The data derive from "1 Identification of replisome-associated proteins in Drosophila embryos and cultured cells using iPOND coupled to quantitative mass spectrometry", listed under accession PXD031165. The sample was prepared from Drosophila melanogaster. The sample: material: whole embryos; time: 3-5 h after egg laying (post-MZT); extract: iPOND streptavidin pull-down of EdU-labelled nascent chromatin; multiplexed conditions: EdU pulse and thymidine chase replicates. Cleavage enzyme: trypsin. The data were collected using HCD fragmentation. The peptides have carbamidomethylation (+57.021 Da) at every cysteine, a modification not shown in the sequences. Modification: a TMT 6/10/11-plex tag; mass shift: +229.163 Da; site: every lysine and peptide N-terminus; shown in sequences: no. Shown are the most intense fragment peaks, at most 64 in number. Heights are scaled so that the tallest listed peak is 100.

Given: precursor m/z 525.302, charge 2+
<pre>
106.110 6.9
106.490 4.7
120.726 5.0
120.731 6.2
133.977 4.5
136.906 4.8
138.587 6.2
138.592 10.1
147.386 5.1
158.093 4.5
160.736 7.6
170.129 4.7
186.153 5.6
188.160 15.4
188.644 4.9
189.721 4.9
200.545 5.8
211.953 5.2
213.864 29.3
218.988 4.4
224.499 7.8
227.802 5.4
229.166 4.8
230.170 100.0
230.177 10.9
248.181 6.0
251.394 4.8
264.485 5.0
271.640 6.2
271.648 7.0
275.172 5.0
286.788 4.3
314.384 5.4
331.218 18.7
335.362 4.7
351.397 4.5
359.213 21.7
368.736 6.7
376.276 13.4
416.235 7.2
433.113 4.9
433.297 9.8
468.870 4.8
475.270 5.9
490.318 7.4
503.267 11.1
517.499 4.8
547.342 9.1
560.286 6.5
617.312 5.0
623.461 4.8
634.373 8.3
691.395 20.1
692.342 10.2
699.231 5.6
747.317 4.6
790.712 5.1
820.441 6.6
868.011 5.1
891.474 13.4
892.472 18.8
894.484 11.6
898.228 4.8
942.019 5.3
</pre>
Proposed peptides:
1. EGSGGGK (near certain)
Mods: only the fixed ones
Chemical formula: C38[13C]8H78N10[15N]2O15
Theoretical neutral mass: 1048.5919 Da
Intensity explained: 41%
Backbone bonds with an ion: 6 of 6
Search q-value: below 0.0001
From protein: Small ribosomal subunit protein eS25 (RpS25, P48588)
Position in protein: 22-28
Neutral mass: 1048.589 Da
Order not fixed by the main ion series: none
Peak assignments:
230.17: cleaved tag
331.22: a1
359.21: b1
376.28: y1
416.24: b2
433.30: y2
475.27: a3
490.32: y3
503.27: b3
547.34: y4
560.29: b4
617.31: b5
634.37: y5
691.40: y6